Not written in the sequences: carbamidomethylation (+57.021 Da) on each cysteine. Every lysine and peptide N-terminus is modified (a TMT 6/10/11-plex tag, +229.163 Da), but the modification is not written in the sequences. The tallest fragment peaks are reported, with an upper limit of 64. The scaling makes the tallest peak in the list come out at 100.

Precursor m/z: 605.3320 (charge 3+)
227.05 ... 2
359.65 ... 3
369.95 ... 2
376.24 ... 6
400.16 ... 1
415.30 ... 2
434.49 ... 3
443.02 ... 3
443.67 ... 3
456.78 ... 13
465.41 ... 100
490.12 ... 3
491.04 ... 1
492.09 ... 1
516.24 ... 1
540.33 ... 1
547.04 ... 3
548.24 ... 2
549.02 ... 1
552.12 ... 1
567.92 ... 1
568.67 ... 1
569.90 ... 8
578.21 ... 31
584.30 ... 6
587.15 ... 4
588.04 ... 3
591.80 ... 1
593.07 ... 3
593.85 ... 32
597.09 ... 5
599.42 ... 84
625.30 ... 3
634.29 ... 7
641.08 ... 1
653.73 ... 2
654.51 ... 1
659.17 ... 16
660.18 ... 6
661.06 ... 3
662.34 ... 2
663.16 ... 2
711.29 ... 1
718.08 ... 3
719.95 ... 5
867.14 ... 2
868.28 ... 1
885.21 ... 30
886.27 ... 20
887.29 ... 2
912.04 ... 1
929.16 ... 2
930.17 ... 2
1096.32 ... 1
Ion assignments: 490.12 y2, 547.04 y3, 718.08 y6, 359.65 y6^2, 929.16 y8, 465.41 y8^2, 578.21 y10^2, 659.17 b5, 885.21 b7, 443.02 b7^2, 634.29 b12^2, 719.95 b14^2, 587.15 y4-17, 456.78 y8-17^2, 625.30 b12-18^2, 599.42 prec-18^3, 491.04 y2 isotope, 660.18 b5 isotope, 886.27 b7 isotope, 930.17 y8 isotope
Possible identities:
* VATGTPEPNGGGGNK (secure)
Modifications: only the fixed ones
Monoisotopic mass: 1812.9736 Da
Mass error: +0.3 ppm
Intensity explained: 76%
Bonds covered: 6 of 14
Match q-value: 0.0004
From protein: Solute carrier family 22 member 17 (Slc22a17, A0A2I3BQG7)
Neutral mass: 1812.974 Da
Stretches of unproven order: V1-T5, P6-E7, P8-N9

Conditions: Sampled organism(s): Mus musculus. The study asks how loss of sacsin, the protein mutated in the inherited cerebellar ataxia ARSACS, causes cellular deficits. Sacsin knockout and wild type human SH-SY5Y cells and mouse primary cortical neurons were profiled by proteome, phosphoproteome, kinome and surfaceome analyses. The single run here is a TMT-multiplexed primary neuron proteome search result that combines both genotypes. Enzymatic digestion was performed using trypsin. Ions fragmented via CID. Fragments were measured at unit resolution, so match them within 0.5 m/z.